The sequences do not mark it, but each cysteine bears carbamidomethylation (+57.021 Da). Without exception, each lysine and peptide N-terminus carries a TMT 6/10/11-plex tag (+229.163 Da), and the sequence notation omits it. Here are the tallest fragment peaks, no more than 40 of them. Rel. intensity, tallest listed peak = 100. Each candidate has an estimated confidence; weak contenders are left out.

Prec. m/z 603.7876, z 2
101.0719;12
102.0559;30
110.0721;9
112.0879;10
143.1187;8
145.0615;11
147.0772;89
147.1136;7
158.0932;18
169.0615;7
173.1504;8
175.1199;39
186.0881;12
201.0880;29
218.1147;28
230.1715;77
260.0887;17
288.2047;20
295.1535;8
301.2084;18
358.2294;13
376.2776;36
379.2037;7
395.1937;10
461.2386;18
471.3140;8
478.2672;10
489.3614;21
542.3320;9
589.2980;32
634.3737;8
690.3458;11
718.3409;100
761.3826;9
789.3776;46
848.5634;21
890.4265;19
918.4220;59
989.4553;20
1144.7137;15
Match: ACQEAEAAQ
Estimated probability: 0.99
Other possibilities: none
Elemental formula: C45[13C]4H80N13[15N]O19S
Calculated monoisotopic mass: 1205.5549 Da
Explained intensity: 64%
Source protein: Uncharacterized protein (H16_A0992, Q0KCY6)
Residues: 39-47
Precursor neutral mass: 1205.561 Da
Cleavage: one end was not made by the enzyme
Residues the ladder does not order: none
Labelled peaks: 147.08 y1; 218.11 y2; 301.21 b1; 461.24 b2; 589.30 b3; 718.34 b4; 789.38 b5; 918.42 b6; 989.46 b7; 201.09 y2-NH3; 690.35 a4; 761.38 a5; 890.43 a6; 101.07 Imm-Q; 102.06 Imm-E; 230.17 cleaved tag

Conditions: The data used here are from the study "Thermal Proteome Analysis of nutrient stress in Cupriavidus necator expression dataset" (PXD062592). Material from Cupriavidus necator H16 was analysed. Recorded for this sample: strain: H16; material: cells. Protease: trypsin. Instrument: Q Exactive. Where isotope peaks gave a fragment's charge, it was converted to its singly charged m/z.